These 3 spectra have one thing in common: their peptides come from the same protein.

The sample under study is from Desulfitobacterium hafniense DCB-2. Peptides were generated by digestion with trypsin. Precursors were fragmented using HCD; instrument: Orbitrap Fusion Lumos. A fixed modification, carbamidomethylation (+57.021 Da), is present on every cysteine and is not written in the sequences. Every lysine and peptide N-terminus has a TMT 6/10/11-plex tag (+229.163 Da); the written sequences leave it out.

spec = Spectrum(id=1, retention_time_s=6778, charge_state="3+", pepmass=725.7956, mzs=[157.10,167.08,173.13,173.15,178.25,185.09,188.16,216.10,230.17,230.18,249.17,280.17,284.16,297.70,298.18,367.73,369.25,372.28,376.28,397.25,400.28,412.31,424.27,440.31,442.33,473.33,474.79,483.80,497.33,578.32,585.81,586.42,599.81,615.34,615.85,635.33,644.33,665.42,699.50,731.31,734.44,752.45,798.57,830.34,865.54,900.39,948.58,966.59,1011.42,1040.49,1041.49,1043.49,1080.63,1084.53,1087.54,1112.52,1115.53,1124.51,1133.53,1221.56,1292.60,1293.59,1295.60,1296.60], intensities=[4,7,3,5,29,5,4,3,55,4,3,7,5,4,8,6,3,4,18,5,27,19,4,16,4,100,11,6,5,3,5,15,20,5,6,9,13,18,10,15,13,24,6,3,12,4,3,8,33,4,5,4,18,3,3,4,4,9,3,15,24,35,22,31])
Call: GLPPASITNPSLVIIPK (confidence 99%)
Peak assignments: intact tag 230.17; int(PSL-H2O) 280.17; int(PSL) 298.18; a2 372.28; y1 376.28; int(PSLV) 397.25; b2 400.28; y2 473.33; b3 497.33; y3 586.42; b5 665.42; y4 699.50; b6-H2O 734.44; b6 752.45; y5 798.57; b7 865.54; b8-H2O 948.58; b8 966.59; b9 1080.63

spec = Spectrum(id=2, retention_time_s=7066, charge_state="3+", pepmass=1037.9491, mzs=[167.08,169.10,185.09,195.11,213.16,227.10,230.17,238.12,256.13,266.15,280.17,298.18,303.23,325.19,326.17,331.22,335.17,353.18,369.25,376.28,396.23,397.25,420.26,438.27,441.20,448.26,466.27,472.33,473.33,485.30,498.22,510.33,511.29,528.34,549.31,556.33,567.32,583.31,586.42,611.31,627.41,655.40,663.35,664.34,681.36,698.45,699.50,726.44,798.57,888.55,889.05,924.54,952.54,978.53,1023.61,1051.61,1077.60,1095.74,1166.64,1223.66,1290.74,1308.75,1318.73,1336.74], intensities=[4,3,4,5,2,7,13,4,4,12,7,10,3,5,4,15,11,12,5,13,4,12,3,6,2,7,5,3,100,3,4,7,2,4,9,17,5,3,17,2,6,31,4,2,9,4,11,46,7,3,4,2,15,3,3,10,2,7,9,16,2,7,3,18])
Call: TPGAVAPEVN[Deamidated]GLPPASITNPSLVIIPK (confidence 99%)
Peak assignments: int(PS-H2O) 167.08; int(AP) 169.10; int(PS) 185.09; int(PP) 195.11; int(LV) 213.16; int(PE) 227.10; intact tag 230.17; int(PAS-H2O) 238.12; int(PAS) 256.13; int(PPA) 266.15; int(PSL-H2O) 280.17; int(PSL) 298.18; a1 303.23; int(PGAV) 325.19; int(PEV) 326.17; b1 331.22; int(PPAS) 353.18; y1 376.28; int(PGAVA) 396.23; int(PSLV) 397.25; int(PEVN[Deamidated]) 441.20; int(PPASI) 466.27; y2 473.33; b3 485.30; int(PEVN[Deamidated]G) 498.22; int(PSLVI) 510.33; a4 528.34; b4 556.33; int(PPASIT) 567.32; y3 586.42; int(PEVN[Deamidated]GL) 611.31; a5 627.41; b5 655.40; a6 698.45; y4 699.50; b6 726.44; y5 798.57; y15++ 888.55; y15++ M+1 889.05; a8 924.54; b8 952.54; a9 1023.61; b9 1051.61; y8 1095.74; b10 1166.64; b11 1223.66; a12 1308.75; b12-H2O 1318.73; b12 1336.74

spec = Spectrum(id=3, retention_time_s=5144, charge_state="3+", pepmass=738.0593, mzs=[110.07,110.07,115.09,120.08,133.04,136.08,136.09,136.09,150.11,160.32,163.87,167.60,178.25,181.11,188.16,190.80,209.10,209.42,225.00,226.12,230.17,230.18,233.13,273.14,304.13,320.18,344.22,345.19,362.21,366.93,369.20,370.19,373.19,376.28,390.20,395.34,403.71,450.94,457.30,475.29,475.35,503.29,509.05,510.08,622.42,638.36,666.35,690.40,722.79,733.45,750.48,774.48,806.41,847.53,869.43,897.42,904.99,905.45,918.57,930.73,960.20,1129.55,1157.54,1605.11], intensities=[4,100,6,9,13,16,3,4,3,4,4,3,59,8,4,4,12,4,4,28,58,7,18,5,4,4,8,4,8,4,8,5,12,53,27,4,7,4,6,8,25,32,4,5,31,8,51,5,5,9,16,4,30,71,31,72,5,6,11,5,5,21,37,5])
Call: CLYACPYHAPQFVK (confidence 99%)
Peak assignments: Imm-H 110.07; Imm-F 120.08; Imm-C(cam) 133.04; Imm-Y 136.08; int(HA-CO) 181.11; int(HA) 209.10; int(PQ) 226.12; intact tag 230.17; a1 362.21; int(PQF) 373.19; y1 376.28; b1 390.20; a2 475.29; y2 475.35; b2 503.29; y3 622.42; a3 638.36; b3 666.35; y4-NH3 733.45; y4 750.48; y5 847.53; a5 869.43; b5 897.42; y6 918.57; a7 1129.55; b7 1157.54

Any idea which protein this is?
4Fe-4S ferredoxin iron-sulfur binding domain protein (Dhaf_3360, B8G2M8).

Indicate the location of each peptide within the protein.
CLYACPYHAPQFVK (140-153), TPGAVAPEVNGLPPASITNPSLVIIPK (197-223), GLPPASITNPSLVIIPK (207-223).

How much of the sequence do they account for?
Residue count: 41 covered of 224 total (18%).